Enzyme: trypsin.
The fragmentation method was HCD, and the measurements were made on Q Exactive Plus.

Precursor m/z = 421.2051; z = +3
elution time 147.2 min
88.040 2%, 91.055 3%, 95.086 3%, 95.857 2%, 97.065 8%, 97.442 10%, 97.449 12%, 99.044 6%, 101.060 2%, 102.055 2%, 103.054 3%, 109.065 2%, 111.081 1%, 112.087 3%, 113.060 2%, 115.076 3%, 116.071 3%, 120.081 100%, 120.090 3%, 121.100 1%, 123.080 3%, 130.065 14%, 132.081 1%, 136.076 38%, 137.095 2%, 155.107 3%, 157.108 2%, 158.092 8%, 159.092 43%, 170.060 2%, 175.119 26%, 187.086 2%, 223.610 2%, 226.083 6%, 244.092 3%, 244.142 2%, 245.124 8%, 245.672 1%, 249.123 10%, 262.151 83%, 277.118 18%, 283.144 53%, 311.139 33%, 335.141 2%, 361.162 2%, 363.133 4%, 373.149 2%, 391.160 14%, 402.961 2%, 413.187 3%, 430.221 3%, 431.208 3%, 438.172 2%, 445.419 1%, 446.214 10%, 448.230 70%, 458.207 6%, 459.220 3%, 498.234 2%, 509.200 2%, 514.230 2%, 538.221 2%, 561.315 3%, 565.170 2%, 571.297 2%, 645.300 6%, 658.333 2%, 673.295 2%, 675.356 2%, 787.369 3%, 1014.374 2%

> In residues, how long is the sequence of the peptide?
Length: 9 residues.

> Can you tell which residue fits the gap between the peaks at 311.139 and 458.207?
Gap: 147.068 | Match: phenylalanine (F) | Residue mass: 147.068

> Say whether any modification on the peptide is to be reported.
No.

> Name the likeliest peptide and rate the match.
- FYFENLWSR [high, 99%]

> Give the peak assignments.
immonium E at 102.055, immonium R-NH3 at 112.087, immonium F at 120.081, immonium Y at 136.076, y1-H2O at 157.108, y1-NH3 at 158.092, immonium W at 159.092, y1 at 175.119, int. EN-H2O at 226.083, int. EN at 244.092, y2-H2O at 244.142, y2-NH3 at 245.124, int. FE-CO at 249.123, y2 at 262.151, int. FE at 277.118, a2 at 283.144, b2 at 311.139, int. FEN-H2O at 373.149, int. FEN at 391.160, y3-H2O at 430.221, y3-NH3 at 431.208, y3 at 448.230, b3 at 458.207, y4 at 561.315, y5-NH3 at 658.333, y5 at 675.356, y6-NH3 at 787.369

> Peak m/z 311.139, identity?
The peak at m/z 311.139 is assigned to b2, which represents the first 2 residues (FY), charge 1+.